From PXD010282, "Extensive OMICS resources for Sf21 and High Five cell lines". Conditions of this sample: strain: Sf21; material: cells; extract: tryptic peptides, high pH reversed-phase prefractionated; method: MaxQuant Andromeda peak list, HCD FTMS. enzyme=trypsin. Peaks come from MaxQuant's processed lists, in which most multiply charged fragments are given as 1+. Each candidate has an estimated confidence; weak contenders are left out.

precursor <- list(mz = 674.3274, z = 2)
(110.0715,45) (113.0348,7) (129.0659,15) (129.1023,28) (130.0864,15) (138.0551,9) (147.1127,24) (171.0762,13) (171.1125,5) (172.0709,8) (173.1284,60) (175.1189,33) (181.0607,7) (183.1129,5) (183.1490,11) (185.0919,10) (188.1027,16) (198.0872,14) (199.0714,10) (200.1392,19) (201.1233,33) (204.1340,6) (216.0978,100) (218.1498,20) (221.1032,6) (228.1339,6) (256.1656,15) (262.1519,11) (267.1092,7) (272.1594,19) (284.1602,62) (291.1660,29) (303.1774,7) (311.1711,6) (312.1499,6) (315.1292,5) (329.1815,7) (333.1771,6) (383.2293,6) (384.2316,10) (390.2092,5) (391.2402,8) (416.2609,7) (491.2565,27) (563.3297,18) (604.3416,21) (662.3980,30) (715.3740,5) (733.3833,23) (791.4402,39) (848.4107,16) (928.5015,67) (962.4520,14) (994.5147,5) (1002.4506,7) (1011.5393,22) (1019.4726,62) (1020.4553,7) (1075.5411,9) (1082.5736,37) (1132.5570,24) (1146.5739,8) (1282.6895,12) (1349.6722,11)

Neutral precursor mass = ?
The m/z less the proton mass (1.00728), all multiplied by 2, is 1346.640 Da.

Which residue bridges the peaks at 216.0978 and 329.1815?
The distance between the peaks is 113.0837, which fits the residue mass of leucine or isoleucine (L/I), 113.0841.

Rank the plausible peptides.
TNLGNDELTQSR
ID confidence: 99%

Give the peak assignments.
m/z 175.1189: y1
m/z 188.1027: a2
m/z 198.0872: b2-H2O
m/z 199.0714: b2-NH3
m/z 216.0978: b2
m/z 262.1519: y2
m/z 311.1711: b3-H2O
m/z 329.1815: b3
m/z 390.2092: y3
m/z 491.2565: y4
m/z 604.3416: y5
m/z 715.3740: y6-H2O
m/z 733.3833: y6
m/z 848.4107: y7
m/z 962.4520: y8
m/z 1002.4506: y9-NH3
m/z 1019.4726: y9
m/z 1132.5570: y10

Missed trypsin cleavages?
No missed sites.

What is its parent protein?
E3 ubiquitin-protein ligase (LOC118269043, A0A9R0E0R1, Spodoptera frugiperda), residues 814 to 825; number of other genes with the same peptide: 2.

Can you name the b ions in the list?
b2 and b3.